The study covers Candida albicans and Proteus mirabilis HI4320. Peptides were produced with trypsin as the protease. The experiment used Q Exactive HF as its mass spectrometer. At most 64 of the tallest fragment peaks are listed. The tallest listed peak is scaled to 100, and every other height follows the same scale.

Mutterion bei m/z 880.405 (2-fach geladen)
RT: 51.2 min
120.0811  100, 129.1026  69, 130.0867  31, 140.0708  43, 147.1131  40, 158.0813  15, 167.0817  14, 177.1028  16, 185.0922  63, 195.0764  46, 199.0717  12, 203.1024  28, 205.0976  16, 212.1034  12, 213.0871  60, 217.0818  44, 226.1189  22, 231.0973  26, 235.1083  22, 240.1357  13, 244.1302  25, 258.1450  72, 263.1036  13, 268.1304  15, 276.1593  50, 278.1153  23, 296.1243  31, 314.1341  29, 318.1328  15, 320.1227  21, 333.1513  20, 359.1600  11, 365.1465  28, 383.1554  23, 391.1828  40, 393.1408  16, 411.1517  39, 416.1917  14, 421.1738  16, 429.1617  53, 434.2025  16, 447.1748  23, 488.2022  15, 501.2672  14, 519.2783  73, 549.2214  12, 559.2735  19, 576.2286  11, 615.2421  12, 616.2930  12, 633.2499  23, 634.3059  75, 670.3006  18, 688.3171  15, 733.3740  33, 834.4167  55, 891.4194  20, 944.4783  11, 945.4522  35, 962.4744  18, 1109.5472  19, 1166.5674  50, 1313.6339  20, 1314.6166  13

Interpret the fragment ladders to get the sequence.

The neutral mass calculated from the precursor m/z 880.405 and charge 2+ is 1758.795 Da.

y series, read from the C-terminus, starting from water plus a proton (19.018):
y1 147.1131: +128.0953 = K
y2 276.1593: +129.0462 = E
y3 391.1828: +115.0235 = D
y4 519.2783: +128.0955 = K
y5 634.3059: +115.0276 = D
y6 733.3740: +99.0681 = V
y7 834.4167: +101.0427 = T
y8 962.4744: +128.0577 = Q
y9 1109.5472: +147.0728 = F
y10 1166.5674: +57.0202 = G
y11 1313.6339: +147.0665 = F
Mass difference, last y ion to MH+: 446.17 = an open gap

b fragments, read from the N-terminus, starting with one proton (1.007):
b2 231.0973: +230.0900 = a mass that would fit E + T, or M + V
b4 447.1748: +216.0775 = a mass that would fit D + T, or E + S

Reading, N- to C-terminus: [230.0900 Da][216.0775 Da]FGFQTVDKDEK (unresolved stretches are given as masses).

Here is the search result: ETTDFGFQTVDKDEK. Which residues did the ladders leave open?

ET accounts for the 230.0900 gap (calc. 230.090).
TD accounts for the 216.0775 gap (calc. 216.075).
Whole peptide: calculated 1758.795 Da, measured 1758.795.

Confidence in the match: 0.99
Matched peaks: 120.0811: imm(F); 129.1026: y(1)-H2O; 130.0867: y(1)-NH3; 147.1131: y(1); 177.1028: int. FG-CO; 199.0717: int. TD-H2O; 203.1024: a(2); 205.0976: int. FG; 213.0871: b(2)-H2O; 217.0818: int. TD; 231.0973: b(2); 235.1083: int. DF-CO; 244.1302: int. DK; 258.1450: y(2)-H2O; 263.1036: int. DF; 276.1593: y(2); 314.1341: b(3)-H2O; 318.1328: int. TTD; 320.1227: int. DFG; 391.1828: y(3); 421.1738: int. TDFG; 429.1617: b(4)-H2O; 434.2025: int. GFQT; 447.1748: b(4); 488.2022: int. DKDE; 501.2672: y(4)-H2O; 519.2783: y(4); 576.2286: b(5)-H2O; 616.2930: y(5)-H2O; 633.2499: b(6)-H2O; 634.3059: y(5); 733.3740: y(6); 834.4167: y(7); 944.4783: y(8)-H2O; 945.4522: y(8)-NH3; 962.4744: y(8); 1109.5472: y(9); 1166.5674: y(10); 1313.6339: y(11)